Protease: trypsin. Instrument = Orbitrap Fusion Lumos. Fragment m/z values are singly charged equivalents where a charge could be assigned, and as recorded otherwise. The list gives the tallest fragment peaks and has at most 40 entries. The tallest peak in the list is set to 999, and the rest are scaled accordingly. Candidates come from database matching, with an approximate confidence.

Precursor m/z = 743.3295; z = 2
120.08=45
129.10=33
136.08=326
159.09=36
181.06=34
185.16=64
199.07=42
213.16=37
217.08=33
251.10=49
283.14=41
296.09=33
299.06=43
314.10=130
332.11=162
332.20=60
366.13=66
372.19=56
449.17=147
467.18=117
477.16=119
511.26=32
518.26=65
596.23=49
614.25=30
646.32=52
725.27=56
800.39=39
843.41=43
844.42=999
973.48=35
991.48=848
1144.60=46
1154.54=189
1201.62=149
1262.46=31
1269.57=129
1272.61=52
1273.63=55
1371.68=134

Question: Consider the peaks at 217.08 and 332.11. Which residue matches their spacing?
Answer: With a residue mass of 115.03, aspartate (D) matches the gap of 115.03.

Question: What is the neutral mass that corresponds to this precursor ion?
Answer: The calculation (m/z − 1.00728) × 2 returns 1484.644 Da.

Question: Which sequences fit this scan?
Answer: ESDYFTPQGEFR(+10.01) [high, 99%]

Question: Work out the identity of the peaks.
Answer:
- immonium F, 120.08
- immonium Y, 136.08
- b2-H2O, 199.07
- b2, 217.08
- internal-PQG, 283.14
- b3-H2O, 314.10
- b3, 332.11
- y2, 332.20
- internal-SDY, 366.13
- y6++, 372.19
- b4-H2O, 477.16
- y4, 518.26
- y5, 646.32
- b6-H2O, 725.27
- y7, 844.42
- y8-H2O, 973.48
- y8, 991.48
- y9, 1154.54
- y10, 1269.57

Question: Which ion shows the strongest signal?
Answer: That peak, m/z 844.42, is y7: the last 7 residues (TPQGEFR), charge 1+.

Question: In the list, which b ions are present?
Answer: b2 and b3.